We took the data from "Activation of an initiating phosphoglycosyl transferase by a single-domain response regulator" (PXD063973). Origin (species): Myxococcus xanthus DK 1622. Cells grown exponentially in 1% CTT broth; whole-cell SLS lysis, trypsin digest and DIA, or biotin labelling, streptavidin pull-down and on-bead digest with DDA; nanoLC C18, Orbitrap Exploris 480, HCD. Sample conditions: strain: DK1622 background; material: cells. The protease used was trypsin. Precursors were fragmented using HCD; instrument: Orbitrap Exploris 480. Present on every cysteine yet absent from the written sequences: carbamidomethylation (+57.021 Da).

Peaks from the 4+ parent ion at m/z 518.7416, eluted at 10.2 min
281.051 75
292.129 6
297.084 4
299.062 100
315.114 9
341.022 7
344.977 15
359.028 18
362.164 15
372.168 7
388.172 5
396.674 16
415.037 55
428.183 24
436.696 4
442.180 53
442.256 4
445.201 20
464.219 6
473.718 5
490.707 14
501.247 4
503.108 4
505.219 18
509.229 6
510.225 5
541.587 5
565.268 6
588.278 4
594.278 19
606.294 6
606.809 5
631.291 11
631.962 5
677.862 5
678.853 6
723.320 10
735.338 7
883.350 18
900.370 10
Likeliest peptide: YQSAGESHGLVAHEEASSGR (prob. 90%)
Mods: none
Calculated mass: 2070.9355 Da
Mass error: +0.9 ppm
Bond coverage: 7 of 19
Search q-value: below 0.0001
Protein: non-specific serine/threonine protein kinase (MXAN_2177, Q1DAC3)
Location: 352-371
Measured neutral mass: 2070.937 Da
Order taken from the database: Y1-Q2, S3-A4, G5-H8, G9-V11, E15-R20
Ion assignments:
428.183,y8-NH3(2+)
594.278,y18(3+)
735.338,y7
292.129,b2
565.268,b11(2+)
606.294,y6
606.809,y12(2+)
541.587,y16(3+)
436.696,y8(2+)
588.278,y6-H2O